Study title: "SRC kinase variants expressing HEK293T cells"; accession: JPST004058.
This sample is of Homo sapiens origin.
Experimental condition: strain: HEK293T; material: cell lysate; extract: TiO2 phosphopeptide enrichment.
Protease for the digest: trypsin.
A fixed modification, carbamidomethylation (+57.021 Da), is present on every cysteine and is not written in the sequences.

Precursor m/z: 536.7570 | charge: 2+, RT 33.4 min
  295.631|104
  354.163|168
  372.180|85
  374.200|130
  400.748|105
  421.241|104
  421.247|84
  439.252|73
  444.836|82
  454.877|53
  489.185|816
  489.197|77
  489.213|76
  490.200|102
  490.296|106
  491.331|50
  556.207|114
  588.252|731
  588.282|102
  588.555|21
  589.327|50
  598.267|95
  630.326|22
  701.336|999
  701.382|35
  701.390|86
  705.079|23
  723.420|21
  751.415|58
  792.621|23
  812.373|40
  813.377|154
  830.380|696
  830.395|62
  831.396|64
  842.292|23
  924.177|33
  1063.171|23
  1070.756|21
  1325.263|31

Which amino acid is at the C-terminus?
R (arginine).

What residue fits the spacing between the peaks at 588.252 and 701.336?
The step is 113.084; leucine or isoleucine (L/I) has residue mass 113.084 and matches it.

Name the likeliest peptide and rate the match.
ELELVY[+79.9663]AR, probability 99%

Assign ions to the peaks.
b3-H2O 354.163
b3 372.180
y3 489.185
y4 588.252
y5 701.336
y6-H2O 812.373
y6 830.380